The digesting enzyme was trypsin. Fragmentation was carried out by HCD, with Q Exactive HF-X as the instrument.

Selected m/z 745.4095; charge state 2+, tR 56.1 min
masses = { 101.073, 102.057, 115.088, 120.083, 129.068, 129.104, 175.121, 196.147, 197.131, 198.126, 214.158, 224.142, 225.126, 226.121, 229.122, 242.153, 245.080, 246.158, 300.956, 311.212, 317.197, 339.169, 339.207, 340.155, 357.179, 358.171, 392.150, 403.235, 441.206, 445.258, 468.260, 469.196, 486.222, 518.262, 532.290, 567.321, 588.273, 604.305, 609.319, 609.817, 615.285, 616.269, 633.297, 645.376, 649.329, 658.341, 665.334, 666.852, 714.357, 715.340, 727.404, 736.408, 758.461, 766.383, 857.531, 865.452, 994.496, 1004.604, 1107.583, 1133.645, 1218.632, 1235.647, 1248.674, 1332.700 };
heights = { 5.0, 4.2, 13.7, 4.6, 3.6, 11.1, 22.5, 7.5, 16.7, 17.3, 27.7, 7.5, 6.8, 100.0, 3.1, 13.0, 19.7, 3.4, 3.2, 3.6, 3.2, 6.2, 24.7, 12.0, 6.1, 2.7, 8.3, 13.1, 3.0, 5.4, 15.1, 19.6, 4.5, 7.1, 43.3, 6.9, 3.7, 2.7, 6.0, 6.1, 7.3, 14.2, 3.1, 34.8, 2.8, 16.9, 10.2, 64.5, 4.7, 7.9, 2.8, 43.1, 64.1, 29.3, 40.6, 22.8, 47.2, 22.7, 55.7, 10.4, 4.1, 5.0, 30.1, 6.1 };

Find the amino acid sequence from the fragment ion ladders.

The precursor is at m/z 745.4095, its charge is 2+, and its neutral mass is 1488.804 Da.

y series (read from the C-terminus; start 19.018, water plus a proton):
y1 175.121: +156.103 = R
y2 246.158: +71.037 = A
y3 317.197: +71.039 = A
y4 445.258: +128.061 = Q
y5 532.290: +87.032 = S
y6 645.376: +113.086 = L/I
y7 758.461: +113.085 = L/I
y8 857.531: +99.070 = V
y9 1004.604: +147.073 = F
y10 1133.645: +129.041 = E
y11 1248.674: +115.029 = D
From the final y ion to the full peptide (MH+): 241.14 = a gap that fits L/I + Q (order open)

b ions in order from the N-terminus, measured from a proton (1.007):
b2 242.153: +241.146 = a gap that fits L/I + Q (order open)
b3 357.179: +115.026 = D
b4 486.222: +129.043 = E
b5 633.297: +147.075 = F

From these steps alone: [241.146]DEFVLLSQAAR. Leu and Ile weigh the same, so both are written L.

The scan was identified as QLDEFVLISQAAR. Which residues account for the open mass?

The gap of 241.146 is QL, calculated 241.143.
Its calculated mass is 1488.794 Da, and the precursor gives 1488.804.

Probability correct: 0.90
Annotated peaks:
175.121 → y1
246.158 → y2
317.197 → y3
445.258 → y4
532.290 → y5
645.376 → y6
758.461 → y7
857.531 → y8
1004.604 → y9
1133.645 → y10
567.321 → y10++
1248.674 → y11
242.153 → b2
357.179 → b3
486.222 → b4
633.297 → b5
224.142 → b2-H2O
225.126 → b2-NH3
339.169 → b3-H2O
340.155 → b3-NH3
469.196 → b4-NH3
615.285 → b5-H2O
616.269 → b5-NH3
714.357 → b6-H2O
715.340 → b6-NH3
101.073 → a1
214.158 → a2
736.408 → precursor-H2O++
229.122 → int. LD
245.080 → int. DE
392.150 → int. DEF
102.057 → Imm-E
120.083 → Imm-F
Likely interfering peptide: GVPQIEVTFDIDR (2+), giving y3 403.235, y4 518.262, y5 665.334, y6 766.383, y7 865.452, y8 994.496, y9 1107.583, y10 1235.647, y11 1332.700